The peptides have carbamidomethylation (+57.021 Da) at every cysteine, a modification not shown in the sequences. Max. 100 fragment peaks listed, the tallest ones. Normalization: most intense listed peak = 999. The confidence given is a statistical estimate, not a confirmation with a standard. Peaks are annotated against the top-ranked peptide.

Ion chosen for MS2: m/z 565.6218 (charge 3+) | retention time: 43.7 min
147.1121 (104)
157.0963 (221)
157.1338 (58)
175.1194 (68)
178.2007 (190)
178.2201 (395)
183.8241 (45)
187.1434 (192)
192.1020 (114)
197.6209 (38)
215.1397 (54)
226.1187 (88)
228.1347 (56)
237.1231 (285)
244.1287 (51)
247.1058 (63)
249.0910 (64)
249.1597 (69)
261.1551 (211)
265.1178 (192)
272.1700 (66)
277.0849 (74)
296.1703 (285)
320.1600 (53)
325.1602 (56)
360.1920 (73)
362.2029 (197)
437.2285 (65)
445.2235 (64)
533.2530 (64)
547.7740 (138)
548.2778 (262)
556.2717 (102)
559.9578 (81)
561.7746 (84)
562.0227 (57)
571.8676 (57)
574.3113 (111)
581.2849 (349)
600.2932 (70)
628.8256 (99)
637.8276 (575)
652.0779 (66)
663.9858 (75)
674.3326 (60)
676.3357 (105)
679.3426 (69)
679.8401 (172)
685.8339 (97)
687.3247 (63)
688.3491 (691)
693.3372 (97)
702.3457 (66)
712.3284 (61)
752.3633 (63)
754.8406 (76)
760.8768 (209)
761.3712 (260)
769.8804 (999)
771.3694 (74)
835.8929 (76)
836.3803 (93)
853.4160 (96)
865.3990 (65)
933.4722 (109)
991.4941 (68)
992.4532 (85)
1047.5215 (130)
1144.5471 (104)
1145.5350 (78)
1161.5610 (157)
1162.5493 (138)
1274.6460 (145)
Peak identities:
* 147.1121 = y1
* 261.1551 = y2
* 362.2029 = y3
* 548.2778 = y4
* 676.3357 = y5
* 933.4722 = y7
* 1047.5215 = y8
* 1161.5610 = y9
* 581.2849 = y9(2+)
* 1274.6460 = y10
* 637.8276 = y10(2+)
* 688.3491 = y11(2+)
* 769.8804 = y12(2+)
* 157.0963 = b2
* 320.1600 = b3
* 244.1287 = y2-17
* 1144.5471 = y9-17
* 628.8256 = y10-18(2+)
* 679.3426 = y11-18(2+)
* 679.8401 = y11-17(2+)
* 760.8768 = y12-18(2+)
* 761.3712 = y12-17(2+)
* 187.1434 = int. TL-28
* 215.1397 = int. TL
* 228.1347 = int. LN
* 237.1231 = int. YT-28
* 247.1058 = int. YT-18
* 265.1178 = int. YT
Rank 1: GVYTLNNEKQWTNK
Reliability: confident, 99%
Competing matches: n/a
Modifications: none
Theoretical neutral mass: 1693.8424 Da
Mass error: +0.7 ppm
Cleavages seen: 11 of 13
Observed mass: 1693.844 Da
Residues the ladder does not order: G1-V2, E8-K9

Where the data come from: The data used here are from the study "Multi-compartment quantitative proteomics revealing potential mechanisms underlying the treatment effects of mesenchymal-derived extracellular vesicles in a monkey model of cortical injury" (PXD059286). Source species: Macaca mulatta. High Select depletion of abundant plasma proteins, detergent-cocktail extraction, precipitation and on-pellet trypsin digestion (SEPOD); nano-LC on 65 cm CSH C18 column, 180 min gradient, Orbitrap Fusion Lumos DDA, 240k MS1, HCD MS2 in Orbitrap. Proteins were cut into peptides with trypsin. Run on Orbitrap Fusion Lumos, fragmented with HCD.